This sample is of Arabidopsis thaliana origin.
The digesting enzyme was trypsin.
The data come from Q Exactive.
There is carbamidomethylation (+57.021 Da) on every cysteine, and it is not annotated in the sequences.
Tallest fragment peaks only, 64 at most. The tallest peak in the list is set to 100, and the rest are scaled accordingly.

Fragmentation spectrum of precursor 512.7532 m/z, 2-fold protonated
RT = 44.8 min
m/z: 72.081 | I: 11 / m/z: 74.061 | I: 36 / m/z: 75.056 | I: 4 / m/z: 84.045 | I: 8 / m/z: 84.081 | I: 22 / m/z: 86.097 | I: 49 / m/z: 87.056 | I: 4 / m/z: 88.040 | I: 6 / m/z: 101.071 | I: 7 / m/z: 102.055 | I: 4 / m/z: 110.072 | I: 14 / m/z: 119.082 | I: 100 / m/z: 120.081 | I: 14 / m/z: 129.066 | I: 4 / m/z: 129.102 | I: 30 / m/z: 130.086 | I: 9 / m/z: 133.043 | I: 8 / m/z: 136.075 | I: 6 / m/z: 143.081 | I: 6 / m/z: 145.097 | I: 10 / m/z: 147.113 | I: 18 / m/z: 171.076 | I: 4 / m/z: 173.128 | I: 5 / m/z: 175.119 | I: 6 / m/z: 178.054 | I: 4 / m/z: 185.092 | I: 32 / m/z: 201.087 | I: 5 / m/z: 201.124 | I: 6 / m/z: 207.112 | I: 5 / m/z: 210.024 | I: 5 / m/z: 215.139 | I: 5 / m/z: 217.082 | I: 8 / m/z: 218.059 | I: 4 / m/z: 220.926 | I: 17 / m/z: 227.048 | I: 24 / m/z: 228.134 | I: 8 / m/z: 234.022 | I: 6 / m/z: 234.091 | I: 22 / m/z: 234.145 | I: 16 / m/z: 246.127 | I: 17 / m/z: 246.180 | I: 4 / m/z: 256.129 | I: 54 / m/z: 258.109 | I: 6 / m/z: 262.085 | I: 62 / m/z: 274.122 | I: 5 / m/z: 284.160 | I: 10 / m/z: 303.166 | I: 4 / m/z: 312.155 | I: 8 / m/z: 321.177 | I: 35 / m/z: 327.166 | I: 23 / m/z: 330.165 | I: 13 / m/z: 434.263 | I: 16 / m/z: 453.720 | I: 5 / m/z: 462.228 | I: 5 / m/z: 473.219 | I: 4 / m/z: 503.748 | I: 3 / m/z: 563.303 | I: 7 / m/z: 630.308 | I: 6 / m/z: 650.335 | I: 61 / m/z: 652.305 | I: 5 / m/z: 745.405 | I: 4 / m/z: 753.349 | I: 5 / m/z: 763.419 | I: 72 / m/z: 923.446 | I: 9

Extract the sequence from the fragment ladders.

Precursor neutral mass is 1023.492 Da (m/z 512.7532, charge state 2+).

y series (read from the C-terminus; start 19.018, water plus a proton):
y1 147.113: +128.095 = K
y2 234.145: +87.032 = S
y3 321.177: +87.032 = S
y4 434.263: +113.086 = L/I
y5 563.303: +129.040 = E
y6 650.335: +87.032 = S
y7 763.419: +113.084 = L/I
y8 923.446: +160.027 = C(+57.02)
MH+ - last y ion: 101.05 = T

Assigned peptide TCISEISSK, theoretical mass 1023.491 Da. These steps cannot tell L from I.

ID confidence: 99%
Marked peaks: 74.061 (a1) | 84.045 (imm(E-H2O)) | 84.081 (imm(K-NH3)) | 86.097 (imm(L/I)) | 102.055 (imm(E)) | 129.102 (y1-H2O) | 130.086 (y1-NH3) | 133.043 (imm(C(cam))) | 147.113 (y1) | 173.128 (int IS-CO) | 201.124 (int IS) | 217.082 (int SE) | 234.091 (a2) | 234.145 (y2) | 246.127 (int CI-CO) | 262.085 (b2) | 274.122 (int CI) | 303.166 (y3-H2O) | 312.155 (int ISE-H2O) | 321.177 (y3) | 330.165 (int ISE) | 434.263 (y4) | 453.720 (y8-NH3^2) | 462.228 (y8^2) | 503.748 (prec-H2O^2) | 563.303 (y5) | 650.335 (y6) | 745.405 (y7-H2O) | 763.419 (y7) | 923.446 (y8)